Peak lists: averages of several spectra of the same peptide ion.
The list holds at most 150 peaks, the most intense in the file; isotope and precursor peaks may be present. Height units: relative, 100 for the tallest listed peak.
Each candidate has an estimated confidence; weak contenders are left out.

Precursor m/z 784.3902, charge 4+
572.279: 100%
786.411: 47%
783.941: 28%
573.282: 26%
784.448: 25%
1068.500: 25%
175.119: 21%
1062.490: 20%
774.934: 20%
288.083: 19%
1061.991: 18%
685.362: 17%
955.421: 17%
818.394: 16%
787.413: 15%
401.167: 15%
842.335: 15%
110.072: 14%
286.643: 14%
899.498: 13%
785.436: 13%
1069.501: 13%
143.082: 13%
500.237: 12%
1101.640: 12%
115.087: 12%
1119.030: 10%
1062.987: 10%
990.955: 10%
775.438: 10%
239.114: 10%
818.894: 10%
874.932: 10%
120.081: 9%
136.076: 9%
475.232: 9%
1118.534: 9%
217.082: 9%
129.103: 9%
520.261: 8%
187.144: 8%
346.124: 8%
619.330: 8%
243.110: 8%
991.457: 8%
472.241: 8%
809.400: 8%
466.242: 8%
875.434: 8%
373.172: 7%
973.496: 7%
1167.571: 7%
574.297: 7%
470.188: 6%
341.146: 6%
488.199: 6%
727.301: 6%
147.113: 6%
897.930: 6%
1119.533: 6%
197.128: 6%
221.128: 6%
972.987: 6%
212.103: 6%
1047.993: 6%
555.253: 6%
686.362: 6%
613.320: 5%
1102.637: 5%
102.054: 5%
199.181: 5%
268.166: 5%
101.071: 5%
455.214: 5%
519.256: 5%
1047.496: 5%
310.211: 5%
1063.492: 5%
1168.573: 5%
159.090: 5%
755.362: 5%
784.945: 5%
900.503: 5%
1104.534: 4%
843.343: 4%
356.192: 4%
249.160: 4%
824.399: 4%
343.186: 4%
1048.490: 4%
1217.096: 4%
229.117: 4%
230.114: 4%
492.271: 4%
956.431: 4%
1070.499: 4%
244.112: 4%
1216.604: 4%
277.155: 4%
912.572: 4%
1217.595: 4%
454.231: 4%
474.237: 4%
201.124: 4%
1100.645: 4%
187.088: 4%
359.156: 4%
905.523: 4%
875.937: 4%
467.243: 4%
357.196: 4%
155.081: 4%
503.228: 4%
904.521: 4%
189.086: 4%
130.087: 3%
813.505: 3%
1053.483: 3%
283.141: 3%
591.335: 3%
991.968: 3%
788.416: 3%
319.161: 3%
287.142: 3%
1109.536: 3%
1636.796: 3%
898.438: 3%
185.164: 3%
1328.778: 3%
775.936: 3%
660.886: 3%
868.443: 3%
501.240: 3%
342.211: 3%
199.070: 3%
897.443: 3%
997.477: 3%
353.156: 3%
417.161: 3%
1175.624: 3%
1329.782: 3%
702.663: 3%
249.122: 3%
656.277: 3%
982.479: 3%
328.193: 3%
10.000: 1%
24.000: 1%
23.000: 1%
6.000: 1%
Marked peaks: y1+ = 175.119, y4+ = 475.232, y5+ = 572.279, y5++ = 286.643, y6+ = 685.362, y6++ = 343.186, y7+ = 786.411, y8+ = 899.498, b2+ = 143.082, b3+ = 230.114, b4+ = 359.156, b5+ = 488.199, b8+ = 755.362, b9+ = 868.443, b20++ = 997.477, b21++ = 1061.991, b22++ = 1118.534, y5-NH3+ = 555.253, b3-H2O+ = 212.103, b4-H2O+ = 341.146, b5-H2O+ = 470.188, b22-H2O++ = 1109.536, b24-H2O++ = 1216.604, a2+ = 115.087, internal PG = 155.081, internal ST = 189.086, internal SE-H2O = 199.070, internal IS = 201.124, internal SE = 217.082, internal TH = 239.114, internal PGI = 268.166, internal PNA = 283.141, internal SEE = 346.124, internal ASEE = 417.161, immonium E = 102.054, immonium H = 110.072, immonium Y = 136.076, y5++ isotope = 287.142, y5+ isotope = 573.282, y6+ isotope = 686.362, y7+ isotope = 787.413, y7+ 2nd isotope = 788.416, y8+ isotope = 900.503, b21++ isotope = 1062.490, b21++ 2nd isotope = 1062.987, b21++ 3rd isotope = 1063.492, b22++ isotope = 1119.030, b22++ 2nd isotope = 1119.533, b24-H2O++ isotope = 1217.096, b24-H2O++ 2nd isotope = 1217.595
Top hit: AASEEPGIISTHLHADGSYGELLTLPNADR
Assignment confidence: 90%
Modified residues: none
Formula: C135H212N38O48
Theoretical neutral mass: 3133.5316 Da
Matched intensity: 45%
Bonds covered: 14 of 29
From protein: Beta-ketoacyl-[acyl-carrier-protein] synthase III (fabH, P0A6R0)
Position in protein: 167-196
Species: Escherichia coli
Order not fixed by the main ion series: P6-I8, S10-G20, N27-D29

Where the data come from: Species sampled: Escherichia coli. These are HCD spectra.